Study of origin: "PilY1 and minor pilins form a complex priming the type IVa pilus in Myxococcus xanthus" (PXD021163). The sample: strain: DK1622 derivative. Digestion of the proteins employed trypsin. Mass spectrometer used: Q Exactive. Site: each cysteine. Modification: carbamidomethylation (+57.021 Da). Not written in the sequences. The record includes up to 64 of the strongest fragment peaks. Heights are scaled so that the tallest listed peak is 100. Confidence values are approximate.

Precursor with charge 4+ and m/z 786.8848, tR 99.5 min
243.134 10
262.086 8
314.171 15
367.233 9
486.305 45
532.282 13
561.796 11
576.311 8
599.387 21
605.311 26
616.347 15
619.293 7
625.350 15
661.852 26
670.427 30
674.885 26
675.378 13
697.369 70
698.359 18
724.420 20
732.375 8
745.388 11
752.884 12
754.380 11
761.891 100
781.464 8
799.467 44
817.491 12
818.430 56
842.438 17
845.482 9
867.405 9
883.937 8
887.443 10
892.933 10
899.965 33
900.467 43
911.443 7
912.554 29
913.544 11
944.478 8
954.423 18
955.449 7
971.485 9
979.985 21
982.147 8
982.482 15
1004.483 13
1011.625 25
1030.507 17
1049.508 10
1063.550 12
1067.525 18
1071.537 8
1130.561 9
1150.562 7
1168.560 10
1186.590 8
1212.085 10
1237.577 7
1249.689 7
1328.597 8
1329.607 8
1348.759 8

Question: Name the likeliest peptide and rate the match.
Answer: EALVDGHYSITCYLEALSGAYRGWREK 99%

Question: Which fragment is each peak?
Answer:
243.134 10 int(LE)
262.086 8 int(TC)
314.171 15 b3
367.233 9 unassigned
486.305 45 unassigned
532.282 13 unassigned
561.796 11 y9^2
576.311 8 unassigned
599.387 21 unassigned
605.311 26 y10^2
616.347 15 unassigned
619.293 7 unassigned
625.350 15 unassigned
661.852 26 y11^2
670.427 30 unassigned
674.885 26 unassigned
675.378 13 unassigned
697.369 70 y12^2
698.359 18 unassigned
724.420 20 unassigned
732.375 8 unassigned
745.388 11 unassigned
752.884 12 y13-H2O^2
754.380 11 unassigned
761.891 100 y13^2
781.464 8 unassigned
799.467 44 unassigned
817.491 12 unassigned
818.430 56 y14^2
842.438 17 unassigned
845.482 9 unassigned
867.405 9 b8-H2O
883.937 8 unassigned
887.443 10 unassigned
892.933 10 unassigned
899.965 33 y15^2
900.467 43 y15^2+i
911.443 7 y23^3
912.554 29 unassigned
913.544 11 unassigned
944.478 8 unassigned
954.423 18 b9-H2O
955.449 7 unassigned
971.485 9 unassigned
979.985 21 y16^2
982.147 8 y25^3
982.482 15 y25^3+i
1004.483 13 unassigned
1011.625 25 unassigned
1030.507 17 y17^2
1049.508 10 unassigned
1063.550 12 unassigned
1067.525 18 b10-H2O
1071.537 8 unassigned
1130.561 9 y19^2
1150.562 7 unassigned
1168.560 10 b11-H2O
1186.590 8 b11
1212.085 10 y20^2
1237.577 7 unassigned
1249.689 7 unassigned
1328.597 8 b12-H2O
1329.607 8 b12-H2O+i
1348.759 8 unassigned

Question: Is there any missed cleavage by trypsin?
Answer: Missed sites: 2, after R22 and R25.

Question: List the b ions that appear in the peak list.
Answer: b3 and b11.

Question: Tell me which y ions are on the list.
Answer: y9, y10, y11, y12, y13, y14, y15, y16, y17, y19, y20, y23 and y25.

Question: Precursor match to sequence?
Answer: The calculated m/z is 786.8856, so the error is -1.1 ppm.